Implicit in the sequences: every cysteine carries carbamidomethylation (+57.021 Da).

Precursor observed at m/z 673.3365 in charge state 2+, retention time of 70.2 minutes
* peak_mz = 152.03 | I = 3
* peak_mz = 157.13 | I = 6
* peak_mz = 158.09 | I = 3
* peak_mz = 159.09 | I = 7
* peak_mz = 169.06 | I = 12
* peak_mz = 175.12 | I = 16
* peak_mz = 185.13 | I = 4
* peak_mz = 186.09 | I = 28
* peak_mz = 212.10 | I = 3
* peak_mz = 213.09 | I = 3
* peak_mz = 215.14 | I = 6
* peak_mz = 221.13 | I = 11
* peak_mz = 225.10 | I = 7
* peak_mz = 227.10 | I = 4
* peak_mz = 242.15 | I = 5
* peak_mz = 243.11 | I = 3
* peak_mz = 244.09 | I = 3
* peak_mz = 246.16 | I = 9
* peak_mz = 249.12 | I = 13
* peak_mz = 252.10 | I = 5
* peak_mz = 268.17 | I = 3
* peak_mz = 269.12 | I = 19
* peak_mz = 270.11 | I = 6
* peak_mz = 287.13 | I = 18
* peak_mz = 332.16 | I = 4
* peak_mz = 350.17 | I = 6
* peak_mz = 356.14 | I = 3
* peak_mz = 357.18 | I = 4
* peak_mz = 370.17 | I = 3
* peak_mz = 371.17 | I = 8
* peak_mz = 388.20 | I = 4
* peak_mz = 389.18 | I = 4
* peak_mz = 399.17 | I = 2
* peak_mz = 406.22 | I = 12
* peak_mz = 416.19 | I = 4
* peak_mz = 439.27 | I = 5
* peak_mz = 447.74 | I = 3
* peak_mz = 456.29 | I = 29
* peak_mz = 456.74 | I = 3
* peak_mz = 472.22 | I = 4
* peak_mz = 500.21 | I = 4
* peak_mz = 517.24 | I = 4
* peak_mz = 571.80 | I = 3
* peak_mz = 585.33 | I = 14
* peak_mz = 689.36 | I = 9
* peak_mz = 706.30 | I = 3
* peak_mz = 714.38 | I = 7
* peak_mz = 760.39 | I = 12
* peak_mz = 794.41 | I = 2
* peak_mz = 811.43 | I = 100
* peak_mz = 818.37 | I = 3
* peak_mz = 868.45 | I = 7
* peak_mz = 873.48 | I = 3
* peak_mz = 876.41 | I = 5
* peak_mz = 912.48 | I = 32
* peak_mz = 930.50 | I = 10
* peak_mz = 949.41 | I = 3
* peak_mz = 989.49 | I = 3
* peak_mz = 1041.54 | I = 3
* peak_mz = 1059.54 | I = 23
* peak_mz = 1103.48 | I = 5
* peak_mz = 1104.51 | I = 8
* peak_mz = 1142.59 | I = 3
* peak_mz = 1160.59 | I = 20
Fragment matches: 175.12: y1+ | 246.16: y2+ | 456.29: y4+ | 585.33: y5+ | 714.38: y6+ | 811.43: y7+ | 406.22: y7++ | 912.48: y8+ | 456.74: y8++ | 1059.54: y9+ | 1160.59: y10+ | 186.09: b2+ | 287.13: b3+ | 439.27: y4-NH3+ | 794.41: y7-NH3+ | 447.74: y8-H2O++ | 1041.54: y9-H2O+ | 1142.59: y10-H2O+ | 571.80: y10-H2O++ | 169.06: b2-NH3+ | 269.12: b3-H2O+ | 270.11: b3-NH3+ | 416.19: b4-H2O+ | 517.24: b5-H2O+ | 158.09: a2+ | 221.13: int. TF-CO | 227.10: int. PE | 249.12: int. TF | 332.16: int. TFT-H2O | 350.17: int. TFT | 356.14: int. PEE
Matches:
  GQTFTPEEPLAR (probable, 90%)
PTMs: none | Precursor mass error: -6.6 ppm | Cleavages seen: 9 of 11 | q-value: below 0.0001 | Stretches of unproven order: G1-Q2, P9-L10
Further peaks fit a co-eluting peptide: ALTEGLAGNEITR (2+, m/z 672.86): 185.13: b2+ | 689.36: y6+ | 760.39: y7+ | 873.48: y8+ | 930.50: y9+

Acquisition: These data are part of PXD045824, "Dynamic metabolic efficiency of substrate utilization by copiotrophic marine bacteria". Species in the dataset: Alteromonas macleodii and Ruegeria pomeroyi DSS-3. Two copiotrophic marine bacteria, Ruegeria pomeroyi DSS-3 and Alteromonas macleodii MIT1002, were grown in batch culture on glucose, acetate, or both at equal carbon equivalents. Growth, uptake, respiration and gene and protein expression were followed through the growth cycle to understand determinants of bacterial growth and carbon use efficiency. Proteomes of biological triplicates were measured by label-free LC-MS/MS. Recorded for this sample: strain: DSS-3; material: cells; medium: acetate. The proteins underwent trypsin digestion. Instrument | Orbitrap Fusion.